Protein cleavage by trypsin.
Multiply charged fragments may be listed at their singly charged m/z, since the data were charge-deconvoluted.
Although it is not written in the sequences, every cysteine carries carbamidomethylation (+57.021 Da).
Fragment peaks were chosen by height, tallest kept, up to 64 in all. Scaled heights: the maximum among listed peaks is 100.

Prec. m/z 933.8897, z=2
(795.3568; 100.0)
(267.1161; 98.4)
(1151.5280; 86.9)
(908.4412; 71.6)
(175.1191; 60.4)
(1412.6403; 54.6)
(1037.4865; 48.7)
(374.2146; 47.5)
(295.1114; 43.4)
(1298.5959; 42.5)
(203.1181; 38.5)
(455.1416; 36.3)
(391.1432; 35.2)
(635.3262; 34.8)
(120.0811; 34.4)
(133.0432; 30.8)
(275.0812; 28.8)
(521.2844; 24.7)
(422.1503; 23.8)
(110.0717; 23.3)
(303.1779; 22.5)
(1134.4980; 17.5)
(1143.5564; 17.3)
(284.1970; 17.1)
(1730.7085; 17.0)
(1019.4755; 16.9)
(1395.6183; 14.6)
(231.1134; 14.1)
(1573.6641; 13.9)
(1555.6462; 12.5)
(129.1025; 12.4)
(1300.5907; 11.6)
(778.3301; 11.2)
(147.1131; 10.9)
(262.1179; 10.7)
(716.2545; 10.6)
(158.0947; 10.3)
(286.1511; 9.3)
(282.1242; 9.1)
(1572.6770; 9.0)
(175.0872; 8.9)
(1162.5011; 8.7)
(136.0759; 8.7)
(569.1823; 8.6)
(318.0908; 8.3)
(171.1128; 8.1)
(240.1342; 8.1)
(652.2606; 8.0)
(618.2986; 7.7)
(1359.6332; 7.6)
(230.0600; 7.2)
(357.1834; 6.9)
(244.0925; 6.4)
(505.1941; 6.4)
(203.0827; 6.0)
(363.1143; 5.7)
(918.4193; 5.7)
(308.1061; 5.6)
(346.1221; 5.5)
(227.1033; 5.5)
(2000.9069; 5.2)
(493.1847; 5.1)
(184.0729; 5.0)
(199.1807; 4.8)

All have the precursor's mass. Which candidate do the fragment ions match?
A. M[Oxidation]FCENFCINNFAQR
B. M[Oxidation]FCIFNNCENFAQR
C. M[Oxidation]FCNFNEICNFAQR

Answer: C (M[Oxidation]FCNFNEICNFAQR). Series b and y, matched ions: 9 for A, 9 for B and 16 for C.

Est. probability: 99%
Fragment annotation: 120.08 -> imm(F) | 133.04 -> imm(C(cam)) | 158.09 -> y(1)-NH3 | 175.12 -> y(1) | 231.11 -> b(2)-CH4SO | 244.09 -> internal NE | 262.12 -> internal NF | 267.12 -> a(2) | 275.08 -> internal CN | 286.15 -> y(2)-NH3 | 295.11 -> b(2) | 303.18 -> y(2) | 308.11 -> internal FC | 374.21 -> y(3) | 391.14 -> b(3)-CH4SO | 422.15 -> internal FCN | 455.14 -> b(3) | 493.18 -> internal CNFA | 521.28 -> y(4) | 569.18 -> b(4) | 618.30 -> y(5)-NH3 | 635.33 -> y(5) | 716.25 -> b(5) | 778.33 -> y(6)-NH3 | 795.36 -> y(6) | 908.44 -> y(7) | 1019.48 -> y(8)-H2O | 1037.49 -> y(8) | 1134.50 -> y(9)-NH3 | 1151.53 -> y(9) | 1298.60 -> y(10) | 1395.62 -> y(11)-NH3 | 1412.64 -> y(11) | 1555.65 -> y(12)-NH3 | 1572.68 -> y(12)